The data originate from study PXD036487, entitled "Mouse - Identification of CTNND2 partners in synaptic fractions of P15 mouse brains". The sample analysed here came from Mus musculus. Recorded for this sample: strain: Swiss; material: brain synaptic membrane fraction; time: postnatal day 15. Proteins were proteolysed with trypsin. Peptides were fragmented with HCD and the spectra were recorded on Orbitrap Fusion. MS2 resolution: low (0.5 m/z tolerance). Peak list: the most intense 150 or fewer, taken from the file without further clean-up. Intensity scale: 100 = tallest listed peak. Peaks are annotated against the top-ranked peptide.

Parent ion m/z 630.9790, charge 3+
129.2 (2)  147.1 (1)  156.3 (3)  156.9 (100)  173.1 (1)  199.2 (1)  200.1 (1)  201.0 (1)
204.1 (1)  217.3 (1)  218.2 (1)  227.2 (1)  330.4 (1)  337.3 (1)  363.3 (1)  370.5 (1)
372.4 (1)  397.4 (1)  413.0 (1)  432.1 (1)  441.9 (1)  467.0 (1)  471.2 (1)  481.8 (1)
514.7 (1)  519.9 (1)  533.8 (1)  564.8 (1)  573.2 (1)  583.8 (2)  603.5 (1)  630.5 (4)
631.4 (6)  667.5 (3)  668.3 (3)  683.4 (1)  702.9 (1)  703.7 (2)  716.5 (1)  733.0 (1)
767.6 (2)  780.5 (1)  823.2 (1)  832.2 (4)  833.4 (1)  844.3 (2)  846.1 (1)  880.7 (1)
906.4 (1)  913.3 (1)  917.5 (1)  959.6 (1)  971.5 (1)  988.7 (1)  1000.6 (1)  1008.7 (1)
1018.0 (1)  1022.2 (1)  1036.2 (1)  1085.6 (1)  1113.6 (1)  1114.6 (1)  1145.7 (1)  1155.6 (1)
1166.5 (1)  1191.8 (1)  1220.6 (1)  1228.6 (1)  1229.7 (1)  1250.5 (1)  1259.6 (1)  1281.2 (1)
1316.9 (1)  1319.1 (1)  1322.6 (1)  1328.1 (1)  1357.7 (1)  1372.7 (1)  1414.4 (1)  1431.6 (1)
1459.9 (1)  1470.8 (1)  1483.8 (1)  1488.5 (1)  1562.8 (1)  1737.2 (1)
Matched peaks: y1-H2O = 129.2
Top candidate: AEMKDTGIQVDRDLDGK
Certainty: 90%
Calculated monoisotopic mass: 1889.9153 Da | Bonds covered: 0 of 16 | Protein: Nitric oxide synthase 1 (Nos1, Q9Z0J4) | Species: Mus musculus | Observed mass: 1889.915 Da